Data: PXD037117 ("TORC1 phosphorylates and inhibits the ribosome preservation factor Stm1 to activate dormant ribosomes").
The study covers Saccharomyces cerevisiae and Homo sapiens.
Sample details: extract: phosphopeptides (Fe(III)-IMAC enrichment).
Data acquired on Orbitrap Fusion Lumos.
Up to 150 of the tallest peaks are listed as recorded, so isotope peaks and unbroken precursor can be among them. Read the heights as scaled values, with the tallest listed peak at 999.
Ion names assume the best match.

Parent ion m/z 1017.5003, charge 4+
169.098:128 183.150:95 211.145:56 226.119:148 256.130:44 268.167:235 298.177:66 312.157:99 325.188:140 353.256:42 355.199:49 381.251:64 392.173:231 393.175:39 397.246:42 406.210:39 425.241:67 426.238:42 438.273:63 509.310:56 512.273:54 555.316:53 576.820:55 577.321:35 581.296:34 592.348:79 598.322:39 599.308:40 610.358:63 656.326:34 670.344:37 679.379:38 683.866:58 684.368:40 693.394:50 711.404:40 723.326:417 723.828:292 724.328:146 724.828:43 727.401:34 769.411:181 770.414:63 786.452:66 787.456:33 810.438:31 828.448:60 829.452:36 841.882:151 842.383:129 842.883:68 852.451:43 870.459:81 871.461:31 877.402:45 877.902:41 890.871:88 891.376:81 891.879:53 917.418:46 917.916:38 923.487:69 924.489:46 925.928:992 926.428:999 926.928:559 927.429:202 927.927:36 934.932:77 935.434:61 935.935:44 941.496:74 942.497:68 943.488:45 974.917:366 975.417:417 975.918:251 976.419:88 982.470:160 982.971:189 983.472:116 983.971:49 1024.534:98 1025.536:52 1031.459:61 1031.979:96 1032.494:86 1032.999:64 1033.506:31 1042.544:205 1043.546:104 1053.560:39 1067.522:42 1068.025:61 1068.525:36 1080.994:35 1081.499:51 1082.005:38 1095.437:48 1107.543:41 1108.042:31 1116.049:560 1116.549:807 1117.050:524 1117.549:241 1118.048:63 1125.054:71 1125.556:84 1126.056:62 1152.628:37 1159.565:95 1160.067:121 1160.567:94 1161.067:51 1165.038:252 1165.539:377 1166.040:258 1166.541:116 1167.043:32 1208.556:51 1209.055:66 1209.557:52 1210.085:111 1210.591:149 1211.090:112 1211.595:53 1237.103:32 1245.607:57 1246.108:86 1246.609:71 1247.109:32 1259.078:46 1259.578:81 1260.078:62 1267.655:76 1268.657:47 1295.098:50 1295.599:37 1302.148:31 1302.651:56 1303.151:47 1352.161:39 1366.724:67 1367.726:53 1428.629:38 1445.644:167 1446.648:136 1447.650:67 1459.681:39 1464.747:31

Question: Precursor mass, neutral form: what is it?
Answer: 4065.972 Da, i.e. (m/z − 1.00728) × 4.

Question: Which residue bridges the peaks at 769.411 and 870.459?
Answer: Gap 101.048: threonine (T), residue mass 101.048.

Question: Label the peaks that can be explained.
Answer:
- 392.173: y3 +C(+57.02)GR
- 1095.437: y9
- 1445.644: y12 +PPR
- 723.326: y12^2
- 890.871: y15^2 +PAS(+79.97)
- 974.917: y17^2 +PA
- 1031.459: y18^2 +L
- 1080.994: y19^2 +V
- 1165.038: y21^2 +PA
- 1208.556: y22^2 +S
- 1259.078: y23^2 +T
- 312.157: b3 +VDP
- 425.241: b4 +I
- 512.273: b5 +S
- 599.308: b6 +S
- 656.326: b7 +G
- 769.411: b8 +L
- 870.459: b9 +T
- 941.496: b10 +A
- 1042.544: b11 +T
- 1267.655: b13 +PQ
- 1366.724: b14 +V
- 1428.629: y12-NH3
- 841.882: y15-H3PO4^2
- 877.402: y16-H3PO4^2
- 925.928: y17-H3PO4^2
- 982.470: y18-H3PO4^2
- 1067.522: y20-H3PO4^2
- 1116.049: y21-H3PO4^2
- 1159.565: y22-H3PO4^2
- 1210.085: y23-H3PO4^2
- 1245.607: y24-H3PO4^2
- 1302.148: y25-H3PO4^2
- 581.296: b6-H2O
- 852.451: b9-H2O
- 923.487: b10-H2O
- 1024.534: b11-H2O
- 397.246: a4
- 169.098: internal PA
- 183.150: internal PI-CO
- 211.145: internal PI
- 226.119: internal PQ
- 256.130: internal SPA
- 268.167: internal PAV
- 298.177: internal PIS
- 325.188: internal PQV
- 355.199: internal SPAV
- 381.251: internal PAVL
- 426.238: internal TPQV
- 438.273: internal PQVL
- 509.310: internal PQVLA
- 555.316: internal PISSGL
- 610.358: internal PQVLAT
- 393.175: y3 isotope
- 723.828: y12^2 isotope
- 724.328: y12^2 2nd isotope
- 724.828: y12^2 3rd isotope
- 770.414: b8 isotope
- 842.383: y15-H3PO4^2 isotope
- 842.883: y15-H3PO4^2 2nd isotope
- 871.461: b9 isotope
- 877.902: y16-H3PO4^2 isotope
- 891.376: y15^2 isotope
- 891.879: y15^2 2nd isotope
- 924.489: b10-H2O isotope
- 926.428: y17-H3PO4^2 isotope
- 926.928: y17-H3PO4^2 2nd isotope
- 927.429: y17-H3PO4^2 3rd isotope
- 942.497: b10 isotope
- 943.488: b10 2nd isotope
- 975.417: y17^2 isotope
- 975.918: y17^2 2nd isotope
- 976.419: y17^2 3rd isotope
- 982.971: y18-H3PO4^2 isotope
- 983.472: y18-H3PO4^2 2nd isotope
- 983.971: y18-H3PO4^2 3rd isotope
- 1025.536: b11-H2O isotope
- 1043.546: b11 isotope
- 1068.025: y20-H3PO4^2 isotope
- 1068.525: y20-H3PO4^2 2nd isotope
- 1081.499: y19^2 isotope
- 1082.005: y19^2 2nd isotope
- 1116.549: y21-H3PO4^2 isotope
- 1117.050: y21-H3PO4^2 2nd isotope
- 1117.549: y21-H3PO4^2 3rd isotope
- 1160.067: y22-H3PO4^2 isotope
- 1160.567: y22-H3PO4^2 2nd isotope
- 1161.067: y22-H3PO4^2 3rd isotope
- 1165.539: y21^2 isotope
- 1166.040: y21^2 2nd isotope
- 1166.541: y21^2 3rd isotope
- 1209.055: y22^2 isotope
- 1209.557: y22^2 2nd isotope
- 1210.591: y23-H3PO4^2 isotope
- 1211.090: y23-H3PO4^2 2nd isotope
- 1211.595: y23-H3PO4^2 3rd isotope
- 1246.108: y24-H3PO4^2 isotope
- 1246.609: y24-H3PO4^2 2nd isotope
- 1247.109: y24-H3PO4^2 3rd isotope
- 1259.578: y23^2 isotope
- 1260.078: y23^2 2nd isotope
- 1268.657: b13 isotope
- 1302.651: y25-H3PO4^2 isotope
- 1303.151: y25-H3PO4^2 2nd isotope
- 1367.726: b14 isotope
- 1446.648: y12 isotope
- 1447.650: y12 2nd isotope

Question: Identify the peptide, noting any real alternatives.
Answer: VDPISSGLTATPQVLATSPAVLPAPAS(+79.97)PPRPFSC(+57.02)PDC(+57.02)GR
ID confidence: near certain, 99%

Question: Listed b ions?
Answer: b3, b4, b5, b6, b7, b8, b9, b10, b11, b13 and b14.

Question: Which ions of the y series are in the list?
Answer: y3, y9, y12, y15, y17, y18, y19, y21, y22 and y23.

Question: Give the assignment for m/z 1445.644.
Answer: m/z 1445.644 corresponds to y12, i.e. the last 12 residues (PPRPFSCPDCGR), charge 1+.

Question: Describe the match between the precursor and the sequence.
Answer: Using the theoretical m/z of 1017.4996, one obtains an error of +0.7 ppm.